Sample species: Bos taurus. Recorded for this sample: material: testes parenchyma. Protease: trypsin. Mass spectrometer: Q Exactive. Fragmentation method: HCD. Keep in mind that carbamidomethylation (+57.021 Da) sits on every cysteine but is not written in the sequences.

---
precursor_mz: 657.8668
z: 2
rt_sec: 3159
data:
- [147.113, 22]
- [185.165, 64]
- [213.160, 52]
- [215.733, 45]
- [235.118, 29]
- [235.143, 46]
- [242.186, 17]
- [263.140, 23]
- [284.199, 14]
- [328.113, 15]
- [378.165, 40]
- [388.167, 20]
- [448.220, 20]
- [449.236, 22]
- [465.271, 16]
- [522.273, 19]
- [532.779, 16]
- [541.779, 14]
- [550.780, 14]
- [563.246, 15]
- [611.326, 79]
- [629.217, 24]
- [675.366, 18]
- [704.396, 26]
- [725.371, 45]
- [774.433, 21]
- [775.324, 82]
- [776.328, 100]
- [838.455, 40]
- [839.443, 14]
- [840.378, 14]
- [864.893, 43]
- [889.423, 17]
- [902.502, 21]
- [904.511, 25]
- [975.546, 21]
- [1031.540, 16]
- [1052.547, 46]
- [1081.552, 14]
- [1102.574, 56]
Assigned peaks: y1+ = 147.113, a2+ = 185.165, b2+ = 213.160, b3+ = 284.199, y6+ = 675.366, y7+ = 774.433, y8+ = 902.502, y9+ = 1031.540, y10+ = 1102.574
Peptide call: VLAEQVQESLAK
Estimated probability: 0.99
PTMs: none
Mass error: -0.0 ppm
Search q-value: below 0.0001
From protein: Antigen peptide transporter 1 (TAP1, A6QPZ6)
Position in protein: 351-362
Observed mass: 1313.719 Da
Residues whose order the peaks leave open: V1-L2, Q7-A11